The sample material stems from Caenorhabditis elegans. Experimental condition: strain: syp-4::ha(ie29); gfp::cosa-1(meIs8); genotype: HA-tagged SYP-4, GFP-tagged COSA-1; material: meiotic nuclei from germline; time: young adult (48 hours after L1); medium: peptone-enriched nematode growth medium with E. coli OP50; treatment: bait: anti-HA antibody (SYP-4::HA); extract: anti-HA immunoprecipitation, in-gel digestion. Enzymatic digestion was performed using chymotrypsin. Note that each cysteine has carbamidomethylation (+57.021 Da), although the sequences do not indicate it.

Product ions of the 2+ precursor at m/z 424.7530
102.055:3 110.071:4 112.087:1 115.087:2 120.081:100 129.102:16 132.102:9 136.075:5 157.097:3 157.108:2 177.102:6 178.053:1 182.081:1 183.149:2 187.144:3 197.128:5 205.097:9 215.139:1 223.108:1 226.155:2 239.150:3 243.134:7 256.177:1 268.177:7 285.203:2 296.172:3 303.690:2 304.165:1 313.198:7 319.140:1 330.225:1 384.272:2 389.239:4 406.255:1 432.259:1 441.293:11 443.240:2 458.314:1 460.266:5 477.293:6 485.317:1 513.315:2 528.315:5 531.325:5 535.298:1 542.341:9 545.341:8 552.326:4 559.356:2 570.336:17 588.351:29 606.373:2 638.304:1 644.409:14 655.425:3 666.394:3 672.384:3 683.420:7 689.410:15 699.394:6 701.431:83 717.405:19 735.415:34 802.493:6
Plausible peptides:
1) FGVRKEL (very strong, 99%)
Calculated mass: 847.4916 Da
Backbone bonds with an ion: 5 of 6
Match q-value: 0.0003
Order not fixed by the main ion series: K5-E6
Assigned peaks: {"immonium E": 102.055, "immonium R-NH3": 112.087, "immonium F": 120.081, "internal GV-CO": 129.102, "y1": 132.102, "internal GV": 157.097, "a2": 177.102, "b2": 205.097, "y2-H2O": 243.134, "internal VR": 256.177, "internal RK": 285.203, "b3": 304.165, "internal GVR": 313.198, "internal VRK": 384.272, "y3": 389.239, "internal GVRK": 441.293, "b4-NH3": 443.240, "b4": 460.266, "internal VRKE": 513.315, "y4-NH3": 528.315, "y4": 545.341, "y5": 644.409, "y6-H2O": 683.420, "a6": 689.410, "b6-H2O": 699.394, "y6": 701.431, "b6": 717.405}